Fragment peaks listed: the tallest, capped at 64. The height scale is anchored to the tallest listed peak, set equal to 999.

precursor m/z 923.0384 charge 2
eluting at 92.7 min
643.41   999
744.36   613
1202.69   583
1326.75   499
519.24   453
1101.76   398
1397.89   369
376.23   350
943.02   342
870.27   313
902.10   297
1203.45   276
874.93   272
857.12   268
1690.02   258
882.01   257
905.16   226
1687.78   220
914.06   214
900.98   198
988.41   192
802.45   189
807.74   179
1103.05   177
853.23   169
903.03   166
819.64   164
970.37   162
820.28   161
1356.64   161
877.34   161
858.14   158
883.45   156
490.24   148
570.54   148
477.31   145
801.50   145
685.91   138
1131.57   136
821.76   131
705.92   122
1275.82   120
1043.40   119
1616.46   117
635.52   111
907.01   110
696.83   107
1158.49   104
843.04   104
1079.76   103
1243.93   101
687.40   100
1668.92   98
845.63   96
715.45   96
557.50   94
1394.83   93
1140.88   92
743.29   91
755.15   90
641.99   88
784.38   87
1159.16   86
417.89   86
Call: (tmt)-SMAPVSWITPGLK(tmt) (99%)
Mods: a TMT 6/10/11-plex tag on the N-terminus and a TMT 6/10/11-plex tag on K13; Calculated monoisotopic mass: 1844.0636 Da; Precursor error: -0.7 ppm; Intensity explained: 43%; Cleavages seen: 9 of 12; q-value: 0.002; Protein: Alpha-1B-glycoprotein (A1BG, P04217); Protein positions: 122-134; Peptide ends: one end was not made by the enzyme; Residues whose order the peaks leave open: S1-M2, P4-V5, P10-G11
Fragment assignments: [(376.23, "y1"), (643.41, "y4"), (744.36, "y5"), (1043.40, "y7"), (1326.75, "y10"), (1397.89, "y11"), (519.24, "b3"), (715.45, "b5"), (802.45, "b6"), (988.41, "b7"), (1101.76, "b8"), (1202.69, "b9"), (1356.64, "b11"), (784.38, "b6-18"), (970.37, "b7-18"), (687.40, "a5"), (914.06, "precursor-18^2")]

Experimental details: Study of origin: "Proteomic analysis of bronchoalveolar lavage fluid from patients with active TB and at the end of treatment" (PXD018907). Sample organism: Homo sapiens. Exploratory study of the host proteome in bronchoalveolar lavage fluid supernatant from tuberculosis patients, comparing active pretreatment TB cases with clinically cured patients at the end of standard 6-month therapy (one of whom later relapsed). All ten patient samples were multiplexed in a single TMT 10-plex set and fractionated into 10 fractions before LC-MS. BALF supernatant filtered, concentrated, albumin/IgG depleted, acetone precipitated, FASP trypsin digestion, TMT 10-plex labelling, pooled, C18 StageTip high-pH fractionation (10 fractions); nanoLC C18, Orbitrap Fusion Lumos, positive DDA SPS-MS3. Conditions of this sample: material: bronchoalveolar lavage fluid supernatant; mixed groups: active TB pretreatment and end of treatment in one TMT set; extract: albumin and IgG depleted, C18 StageTip fractionated peptides; fraction: fraction 10. The protease here was trypsin. Spectra were acquired by CID fragmentation; the instrument was Orbitrap Fusion Lumos. Expect fragment mass errors of up to 0.5 m/z.